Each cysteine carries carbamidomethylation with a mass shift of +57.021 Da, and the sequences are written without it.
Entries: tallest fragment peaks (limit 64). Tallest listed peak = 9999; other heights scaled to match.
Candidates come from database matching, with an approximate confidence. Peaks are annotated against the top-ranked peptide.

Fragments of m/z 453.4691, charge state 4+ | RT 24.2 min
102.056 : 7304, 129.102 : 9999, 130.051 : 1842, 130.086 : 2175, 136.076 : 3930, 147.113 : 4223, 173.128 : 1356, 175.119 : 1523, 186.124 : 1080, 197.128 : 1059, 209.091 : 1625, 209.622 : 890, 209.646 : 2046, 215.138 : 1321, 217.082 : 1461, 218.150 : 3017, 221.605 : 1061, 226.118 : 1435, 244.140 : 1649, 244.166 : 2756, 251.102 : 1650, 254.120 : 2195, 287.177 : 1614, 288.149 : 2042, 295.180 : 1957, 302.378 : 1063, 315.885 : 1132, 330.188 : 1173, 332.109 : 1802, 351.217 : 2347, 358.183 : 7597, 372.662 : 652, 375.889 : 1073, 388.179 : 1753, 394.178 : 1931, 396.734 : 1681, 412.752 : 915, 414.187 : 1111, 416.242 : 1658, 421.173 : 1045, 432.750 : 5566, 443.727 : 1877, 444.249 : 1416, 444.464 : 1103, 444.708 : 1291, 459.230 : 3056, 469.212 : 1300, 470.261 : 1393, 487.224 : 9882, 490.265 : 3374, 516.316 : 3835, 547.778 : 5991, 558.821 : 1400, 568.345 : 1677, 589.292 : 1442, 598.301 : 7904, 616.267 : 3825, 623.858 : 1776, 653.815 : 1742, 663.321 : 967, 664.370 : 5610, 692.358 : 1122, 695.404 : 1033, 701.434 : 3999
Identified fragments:
ion	m/z
y1	147.113
y2	218.150
y5	516.316
y7	701.434
y7^2	351.217
y8^2	432.750
y9^2	490.265
y10^2	547.778
y11^2	598.301
b2	244.140
b3	358.183
b4	487.224
b5	616.267
y1-18	129.102
y1-17	130.086
y11-18^2	589.292
y12-18^2	653.815
b4-18	469.212
a3	330.188
a4	459.230
GK internal	186.124
TD internal	217.082
TDD internal	332.109
immonium E	102.056
immonium Y	136.076
Proposed peptide: RSNEETDDYGKAQVAK (99%)
Modified residues: none; Formula: C74H119N23O30; Calculated monoisotopic mass: 1809.8493 Da; Precursor error: -1.1 ppm; Intensity explained: 62%; From protein: Cyclin-dependent kinase 12 (CDK12, Q9NYV4); Species: Homo sapiens; Measured neutral mass: 1809.847 Da

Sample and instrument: The sample was taken from Homo sapiens. The sample: material: cultured breast cancer cells. Enzyme: trypsin. MS/MS fragmentation: HCD.